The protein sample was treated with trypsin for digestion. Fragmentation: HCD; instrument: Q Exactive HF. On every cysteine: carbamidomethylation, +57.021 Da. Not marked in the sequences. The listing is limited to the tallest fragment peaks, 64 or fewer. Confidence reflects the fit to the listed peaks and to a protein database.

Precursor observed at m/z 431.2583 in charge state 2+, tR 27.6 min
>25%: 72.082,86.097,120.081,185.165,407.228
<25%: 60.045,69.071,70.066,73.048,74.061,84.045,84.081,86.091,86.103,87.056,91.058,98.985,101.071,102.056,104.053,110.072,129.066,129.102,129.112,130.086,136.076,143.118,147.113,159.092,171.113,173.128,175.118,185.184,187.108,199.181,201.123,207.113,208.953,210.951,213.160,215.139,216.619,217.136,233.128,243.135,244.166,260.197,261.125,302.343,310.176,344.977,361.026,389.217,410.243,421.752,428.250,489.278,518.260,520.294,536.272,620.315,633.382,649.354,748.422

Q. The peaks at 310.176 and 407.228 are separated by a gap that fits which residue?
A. The residue matching the gap of 97.052 is proline (P), residue mass 97.053.

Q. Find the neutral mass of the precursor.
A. Multiplying (m/z − 1.00728) by 2 gives a neutral mass of 860.502 Da.

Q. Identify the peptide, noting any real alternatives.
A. LVIEPYK
Confidence in the match: 0.99

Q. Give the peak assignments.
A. P immonium 70.066 | V immonium 72.082 | E-18 immonium 84.045 | K-17 immonium 84.081 | L/I immonium 86.097 | E immonium 102.056 | y1-18 129.102 | y1-17 130.086 | Y immonium 136.076 | y1 147.113 | a2 185.165 | b2 213.160 | int. IE-28 215.139 | int. PY-28 233.128 | int. IE 243.135 | int. PY 261.125 | y2 310.176 | y3-18 389.217 | y3 407.228 | y4-18 518.260 | y4 536.272 | y5 649.354 | y6 748.422

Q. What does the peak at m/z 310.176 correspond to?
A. The ion observed at m/z 310.176 is y2. It represents the last 2 residues (YK), charge 1+.

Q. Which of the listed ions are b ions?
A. b2.

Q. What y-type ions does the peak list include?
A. y1, y2, y3, y4, y5 and y6.